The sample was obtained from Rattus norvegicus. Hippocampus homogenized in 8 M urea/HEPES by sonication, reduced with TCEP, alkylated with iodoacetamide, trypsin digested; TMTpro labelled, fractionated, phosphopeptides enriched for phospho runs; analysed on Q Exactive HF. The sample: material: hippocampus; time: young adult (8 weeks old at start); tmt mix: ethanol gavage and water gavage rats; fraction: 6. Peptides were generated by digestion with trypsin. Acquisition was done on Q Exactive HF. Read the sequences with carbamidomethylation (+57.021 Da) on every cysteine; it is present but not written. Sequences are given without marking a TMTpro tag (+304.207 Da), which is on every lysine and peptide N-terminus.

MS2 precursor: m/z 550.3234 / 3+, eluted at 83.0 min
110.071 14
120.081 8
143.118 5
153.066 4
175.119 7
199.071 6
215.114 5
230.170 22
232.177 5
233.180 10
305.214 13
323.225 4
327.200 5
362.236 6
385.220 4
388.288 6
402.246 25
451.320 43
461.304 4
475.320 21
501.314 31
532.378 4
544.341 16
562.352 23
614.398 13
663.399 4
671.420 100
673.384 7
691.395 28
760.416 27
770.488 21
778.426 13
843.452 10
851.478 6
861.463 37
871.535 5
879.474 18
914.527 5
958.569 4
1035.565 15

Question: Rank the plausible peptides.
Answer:
1) GLSESTVGIVGLGR (confidence 0.99)

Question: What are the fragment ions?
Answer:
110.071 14 none
120.081 8 none
143.118 5 none
153.066 4 none
175.119 7 y_1+
199.071 6 none
215.114 5 y_2-NH3+
230.170 22 none
232.177 5 none
233.180 10 none
305.214 13 cleaved tag
323.225 4 none
327.200 5 internal-GIVG
362.236 6 b_1+
385.220 4 y_4-NH3+
388.288 6 none
402.246 25 y_4+
451.320 43 none
461.304 4 none
475.320 21 b_2+
501.314 31 y_5+
532.378 4 none
544.341 16 b_3-H2O+
562.352 23 b_3+
614.398 13 y_6+
663.399 4 a_4+
671.420 100 y_7+
673.384 7 b_4-H2O+
691.395 28 b_4+
760.416 27 b_5-H2O+
770.488 21 y_8+
778.426 13 b_5+
843.452 10 none
851.478 6 a_6+
861.463 37 b_6-H2O+
871.535 5 y_9+
879.474 18 b_6+
914.527 5 none
958.569 4 y_10+
1035.565 15 b_8+

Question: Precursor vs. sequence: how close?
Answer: Error +0.2 ppm vs. calculated m/z 550.3233.

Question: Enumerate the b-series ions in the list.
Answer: b1, b2, b3, b4, b5, b6 and b8.

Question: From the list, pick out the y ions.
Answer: y1, y4, y5, y6, y7, y8, y9 and y10.